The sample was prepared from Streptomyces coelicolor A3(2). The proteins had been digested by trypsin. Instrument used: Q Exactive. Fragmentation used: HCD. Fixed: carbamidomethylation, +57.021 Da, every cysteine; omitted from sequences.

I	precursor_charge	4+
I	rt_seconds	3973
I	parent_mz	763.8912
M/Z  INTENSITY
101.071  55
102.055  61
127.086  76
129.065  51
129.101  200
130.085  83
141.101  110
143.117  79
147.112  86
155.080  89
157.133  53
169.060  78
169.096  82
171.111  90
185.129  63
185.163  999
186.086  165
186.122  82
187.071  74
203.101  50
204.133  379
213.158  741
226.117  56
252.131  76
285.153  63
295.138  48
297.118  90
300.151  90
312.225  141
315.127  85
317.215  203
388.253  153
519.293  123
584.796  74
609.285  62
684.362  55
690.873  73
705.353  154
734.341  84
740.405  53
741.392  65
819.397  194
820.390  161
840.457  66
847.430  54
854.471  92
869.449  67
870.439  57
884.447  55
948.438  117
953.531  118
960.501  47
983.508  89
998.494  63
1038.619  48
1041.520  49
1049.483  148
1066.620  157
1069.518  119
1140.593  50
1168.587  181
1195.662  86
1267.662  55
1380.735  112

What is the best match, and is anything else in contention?
1) VIVAEGDRIIEGQVLADGPATENGEMALGK - 99%

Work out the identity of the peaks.
101.071 Q immonium, 102.055 E immonium, 127.086 GP-CO internal, 129.101 y1-H2O, 130.085 y1-NH3, 141.101 PA-CO internal, 143.117 VA-CO internal, 147.112 y1, 155.080 GP internal, 157.133 LA-CO internal, 169.060 EG-H2O internal, 169.096 PA internal, 171.111 VA internal, 185.129 LA internal, 185.163 a2, 186.086 GQ internal, 186.122 y2-H2O, 187.071 EG internal, 204.133 y2, 213.158 b2, 226.117 GPA internal, 285.153 GQV internal, 297.118 EGQ-H2O internal, 300.151 VAE internal, 312.225 b3, 315.127 EGQ internal, 317.215 y3, 388.253 y4, 519.293 y5, 609.285 y12^2, 690.873 b13^2, 705.353 y7, 740.405 b14^2, 819.397 y8, 840.457 b8, 948.438 y9, 953.531 b9, 1038.619 a10, 1049.483 y10, 1066.620 b10, 1195.662 b11, 1380.735 b13

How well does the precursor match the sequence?
Theoretical m/z = 763.8959, thus error = -6.2 ppm.

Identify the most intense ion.
m/z 185.163 corresponds to a2, i.e. the first 2 residues (VI), charge 1+, minus CO.